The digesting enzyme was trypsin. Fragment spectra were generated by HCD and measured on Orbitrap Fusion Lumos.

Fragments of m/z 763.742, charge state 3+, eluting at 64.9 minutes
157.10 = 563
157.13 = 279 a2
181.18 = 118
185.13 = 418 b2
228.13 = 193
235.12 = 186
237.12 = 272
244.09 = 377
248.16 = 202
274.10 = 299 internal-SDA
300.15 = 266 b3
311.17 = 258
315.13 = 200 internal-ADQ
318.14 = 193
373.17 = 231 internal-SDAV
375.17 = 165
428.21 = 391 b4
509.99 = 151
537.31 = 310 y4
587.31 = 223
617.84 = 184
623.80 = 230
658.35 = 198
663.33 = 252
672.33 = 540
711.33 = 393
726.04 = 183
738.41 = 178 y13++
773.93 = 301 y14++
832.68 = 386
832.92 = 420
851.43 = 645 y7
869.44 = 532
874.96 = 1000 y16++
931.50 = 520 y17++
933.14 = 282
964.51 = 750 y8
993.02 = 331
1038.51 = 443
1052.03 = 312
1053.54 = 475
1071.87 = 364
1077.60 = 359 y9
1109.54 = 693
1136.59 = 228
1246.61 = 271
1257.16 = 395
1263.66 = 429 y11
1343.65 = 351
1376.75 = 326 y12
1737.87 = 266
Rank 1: IADQISDAVLDAIIAQDKYAR
How sure: 99%
Elemental formula: C100H165N27O34
Calculated mass: 2288.2012 Da
Cleavages seen: 12 of 20
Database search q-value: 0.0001
Neutral mass: 2288.204 Da
Order taken from the database: I1-A2, S6-D7, D11-A12, A15-D17, K18-R21